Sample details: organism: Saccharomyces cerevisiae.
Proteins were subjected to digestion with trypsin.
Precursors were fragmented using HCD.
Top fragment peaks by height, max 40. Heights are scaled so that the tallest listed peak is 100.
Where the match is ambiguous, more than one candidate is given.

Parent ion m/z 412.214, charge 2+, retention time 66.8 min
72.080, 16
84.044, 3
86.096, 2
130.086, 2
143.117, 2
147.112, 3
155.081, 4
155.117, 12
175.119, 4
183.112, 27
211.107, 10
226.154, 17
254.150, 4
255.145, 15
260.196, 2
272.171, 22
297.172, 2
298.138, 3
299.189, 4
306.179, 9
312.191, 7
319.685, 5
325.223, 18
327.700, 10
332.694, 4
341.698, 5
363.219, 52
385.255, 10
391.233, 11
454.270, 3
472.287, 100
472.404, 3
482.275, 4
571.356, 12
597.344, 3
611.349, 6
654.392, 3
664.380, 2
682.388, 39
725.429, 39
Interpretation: EADTFLK
Conf.: 85%
Runners-up: none in contention
Modifications: none; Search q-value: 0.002; Neutral mass: 822.413 Da
Peak labels:
immonium E-H2O 84.044
immonium L/I 86.096
y1-NH3 130.086
y1 147.112
y2 260.196